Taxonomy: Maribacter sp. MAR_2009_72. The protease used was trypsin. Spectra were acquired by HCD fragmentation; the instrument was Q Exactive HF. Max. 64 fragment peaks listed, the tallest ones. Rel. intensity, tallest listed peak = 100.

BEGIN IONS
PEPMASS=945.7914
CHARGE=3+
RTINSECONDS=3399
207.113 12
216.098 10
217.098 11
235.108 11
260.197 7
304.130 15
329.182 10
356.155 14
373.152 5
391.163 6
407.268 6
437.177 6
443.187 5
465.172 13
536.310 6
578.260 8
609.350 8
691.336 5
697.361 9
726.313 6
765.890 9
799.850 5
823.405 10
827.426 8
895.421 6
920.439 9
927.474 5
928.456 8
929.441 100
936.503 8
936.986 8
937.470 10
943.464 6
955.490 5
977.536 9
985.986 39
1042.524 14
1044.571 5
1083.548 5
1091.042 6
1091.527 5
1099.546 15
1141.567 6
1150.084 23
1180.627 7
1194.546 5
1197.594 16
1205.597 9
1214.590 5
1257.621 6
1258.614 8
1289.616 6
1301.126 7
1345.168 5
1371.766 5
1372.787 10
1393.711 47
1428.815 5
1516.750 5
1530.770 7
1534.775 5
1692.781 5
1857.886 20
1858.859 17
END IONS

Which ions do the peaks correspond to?
207.113: a(2) | 216.098: int SQ | 217.098: b(2)-18 | 235.108: b(2) | 260.197: y(2) | 304.130: b(3)-18 | 329.182: int TNL | 391.163: b(4)-18 | 407.268: y(3) | 465.172: int PDDH | 536.310: y(4) | 697.361: y(11)^2+ | 765.890: y(12)^2+ | 823.405: y(13)^2+ | 827.426: y(6) | 920.439: y(15)-18^2+ | 929.441: y(15)^2+ | 937.470: y(7)-18 | 955.490: y(7) | 985.986: y(16)^2+ | 1042.524: y(17)^2+ | 1083.548: y(8) | 1091.042: y(18)-17^2+ | 1099.546: y(18)^2+ | 1141.567: y(19)-17^2+ | 1150.084: y(19)^2+ | 1197.594: y(9) | 1205.597: y(20)-17^2+ | 1257.621: y(21)^2+ | 1301.126: y(22)^2+ | 1393.711: y(11) | 1530.770: y(12) | 1857.886: y(15)

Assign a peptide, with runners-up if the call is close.
FSSSQTNLLPDDHPVNQQYQEFLK
Certainty: very high, 99%

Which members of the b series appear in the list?
b2.

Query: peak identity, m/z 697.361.
You are looking at y(11)^2+ at m/z 697.361, which corresponds to the last 11 residues (PVNQQYQEFLK), charge 2+.

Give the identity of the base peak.
What appears at m/z 929.441 is y(15)^2+, namely the last 15 residues (PDDHPVNQQYQEFLK), charge 2+.

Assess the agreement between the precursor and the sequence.
The m/z should be 945.7910 in theory, so the error is +0.4 ppm.